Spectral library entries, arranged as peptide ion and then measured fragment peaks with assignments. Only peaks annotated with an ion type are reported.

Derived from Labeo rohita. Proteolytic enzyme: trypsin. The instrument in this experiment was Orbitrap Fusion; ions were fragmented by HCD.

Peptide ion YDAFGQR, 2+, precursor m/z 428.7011
120.080 17 imm. F
136.075 100 imm. Y
158.091 4 y1-NH3
175.118 17 y1
186.086 4 internal-GQ
251.101 20 a2
279.096 28 b2
286.149 4 y2-NH3
343.170 6 y3-NH3
350.132 4 b3
360.197 23 y3
490.238 4 y4-NH3
507.264 22 y4
561.276 3 y5-NH3
578.300 53 y5
675.316 3 y6-H2O
676.305 2 y6-NH3
693.325 43 y6
Certainty: 99%

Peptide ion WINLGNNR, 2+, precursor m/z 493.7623
159.090 37 imm. W
175.118 9 y1
272.174 71 a2
300.168 10 b2
414.212 5 b3
443.195 5 y4-NH3
460.223 26 y4
573.307 21 y5
670.322 13 y6-NH3
687.349 100 y6
800.432 30 y7
Certainty: 99%